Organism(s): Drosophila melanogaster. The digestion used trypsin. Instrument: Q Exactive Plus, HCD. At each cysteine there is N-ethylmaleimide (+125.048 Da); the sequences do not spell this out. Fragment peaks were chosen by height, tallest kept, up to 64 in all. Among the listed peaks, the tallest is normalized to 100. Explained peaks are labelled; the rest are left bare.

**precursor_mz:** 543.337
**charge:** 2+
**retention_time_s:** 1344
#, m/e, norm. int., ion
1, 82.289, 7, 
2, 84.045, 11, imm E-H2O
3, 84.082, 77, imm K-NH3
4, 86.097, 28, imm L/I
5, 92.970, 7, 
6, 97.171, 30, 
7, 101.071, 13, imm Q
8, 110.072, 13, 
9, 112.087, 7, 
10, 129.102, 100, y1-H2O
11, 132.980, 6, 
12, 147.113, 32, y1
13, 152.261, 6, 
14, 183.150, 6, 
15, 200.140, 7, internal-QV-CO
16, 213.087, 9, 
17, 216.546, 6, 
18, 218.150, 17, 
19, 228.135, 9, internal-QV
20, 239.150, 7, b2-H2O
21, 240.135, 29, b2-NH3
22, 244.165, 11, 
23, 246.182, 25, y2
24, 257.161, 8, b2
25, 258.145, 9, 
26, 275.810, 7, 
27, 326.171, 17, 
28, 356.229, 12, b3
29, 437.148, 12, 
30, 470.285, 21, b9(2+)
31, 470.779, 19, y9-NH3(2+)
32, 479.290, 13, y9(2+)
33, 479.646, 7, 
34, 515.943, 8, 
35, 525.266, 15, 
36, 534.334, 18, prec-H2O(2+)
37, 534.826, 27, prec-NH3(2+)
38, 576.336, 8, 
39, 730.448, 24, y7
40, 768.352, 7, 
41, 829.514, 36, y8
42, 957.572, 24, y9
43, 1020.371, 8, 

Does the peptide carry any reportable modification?
No.

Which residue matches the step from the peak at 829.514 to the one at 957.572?
The peaks are 128.058 apart, matching glutamine (Q) with residue mass 128.059.

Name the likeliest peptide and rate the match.
KQVGGKLEVK (confidence 99%)

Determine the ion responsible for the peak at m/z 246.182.
That's y2 at m/z 246.182, in other words the last 2 residues (VK), charge 1+.

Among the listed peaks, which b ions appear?
b2, b3 and b9.

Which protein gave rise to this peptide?
Coiled-coil and C2 domain-containing protein 1-like (l(2)gd1, Q9VKJ9), residues 783 to 792.

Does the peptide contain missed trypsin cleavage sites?
2 skipped, after K1 and K6.